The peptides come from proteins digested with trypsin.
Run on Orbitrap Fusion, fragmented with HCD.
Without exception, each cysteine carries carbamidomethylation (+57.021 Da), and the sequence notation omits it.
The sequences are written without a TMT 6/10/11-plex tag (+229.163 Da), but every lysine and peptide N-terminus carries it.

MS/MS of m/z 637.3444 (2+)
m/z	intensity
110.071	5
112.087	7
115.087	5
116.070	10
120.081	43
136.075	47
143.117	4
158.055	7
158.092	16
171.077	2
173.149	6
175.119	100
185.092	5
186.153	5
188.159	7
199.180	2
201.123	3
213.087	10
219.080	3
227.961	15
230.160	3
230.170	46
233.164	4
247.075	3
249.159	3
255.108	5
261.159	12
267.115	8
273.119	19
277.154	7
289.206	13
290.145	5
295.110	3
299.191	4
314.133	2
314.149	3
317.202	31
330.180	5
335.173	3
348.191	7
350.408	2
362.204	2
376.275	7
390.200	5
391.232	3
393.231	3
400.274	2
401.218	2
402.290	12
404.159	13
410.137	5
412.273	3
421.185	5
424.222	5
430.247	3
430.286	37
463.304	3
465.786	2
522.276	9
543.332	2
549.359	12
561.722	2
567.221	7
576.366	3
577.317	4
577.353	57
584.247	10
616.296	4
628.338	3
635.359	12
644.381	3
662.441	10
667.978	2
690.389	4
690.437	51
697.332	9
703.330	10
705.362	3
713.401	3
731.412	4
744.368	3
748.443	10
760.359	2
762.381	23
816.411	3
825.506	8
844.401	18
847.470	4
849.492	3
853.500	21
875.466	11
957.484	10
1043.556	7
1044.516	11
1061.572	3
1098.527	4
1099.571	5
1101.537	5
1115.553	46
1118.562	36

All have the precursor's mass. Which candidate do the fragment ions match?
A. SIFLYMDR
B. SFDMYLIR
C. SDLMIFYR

The peptide is SIFLYMDR (A).

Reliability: confident, 99%
Identified fragments:
112.09	R-NH3 immonium
120.08	F immonium
136.08	Y immonium
158.09	y1-NH3
175.12	y1
219.08	int(MD-CO)
230.17	intact tag
233.16	int(IF-CO)
247.08	int(MD)
249.16	int(LY-CO)
261.16	int(IF)
267.12	int(YM-CO)
273.12	y2-NH3
277.15	int(LY)
289.21	a1
290.15	y2
295.11	int(YM)
317.20	b1
402.29	a2
404.16	y3-NH3
410.14	int(YMD)
412.27	b2-H2O
421.19	y3
424.22	int(FLY)
430.29	b2
549.36	a3
567.22	y4-NH3
577.35	b3
584.25	y4
628.34	precursor-H2O^2+
662.44	a4
690.44	b4
697.33	y5
825.51	a5
844.40	y6
853.50	b5
957.48	y7
1099.57	b7